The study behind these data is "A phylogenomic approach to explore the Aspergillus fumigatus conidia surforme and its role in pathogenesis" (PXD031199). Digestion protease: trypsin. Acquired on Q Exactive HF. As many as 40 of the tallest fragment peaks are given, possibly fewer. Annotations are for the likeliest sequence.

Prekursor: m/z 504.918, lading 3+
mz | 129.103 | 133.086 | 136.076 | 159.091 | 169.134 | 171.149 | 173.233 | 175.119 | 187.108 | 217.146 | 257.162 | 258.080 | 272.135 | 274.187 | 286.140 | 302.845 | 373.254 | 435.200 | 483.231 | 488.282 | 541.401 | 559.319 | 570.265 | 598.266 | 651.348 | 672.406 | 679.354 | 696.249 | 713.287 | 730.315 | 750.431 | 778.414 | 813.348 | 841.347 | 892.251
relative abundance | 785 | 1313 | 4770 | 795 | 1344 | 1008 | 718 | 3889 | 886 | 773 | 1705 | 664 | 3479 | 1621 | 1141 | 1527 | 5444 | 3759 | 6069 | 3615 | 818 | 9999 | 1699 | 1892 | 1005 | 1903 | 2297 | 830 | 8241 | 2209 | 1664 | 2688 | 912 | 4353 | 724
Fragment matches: {"175.119": "y1 +R", "274.187": "y2 +V", "373.254": "y3 +V", "488.282": "y4 +D", "559.319": "y5 +A", "672.406": "y6 +I", "272.135": "b2 +RD", "435.200": "b3 +Y", "598.266": "b4 +Y", "713.287": "b5 +D", "841.347": "b6 +Q", "257.162": "y2-NH3", "570.265": "a4", "813.348": "a6", "286.140": "int(ADV)", "136.076": "imm Y"}
Match: RDYYDQIADVVR (prob. 99%)
Mods: none | Chemical formula: C66H101N19O22 | Matched intensity: 68% | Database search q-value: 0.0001 | Neutral mass: 1511.732 Da | Cleavage: one end was not made by the enzyme | Order not fixed by the main ion series: R1-D2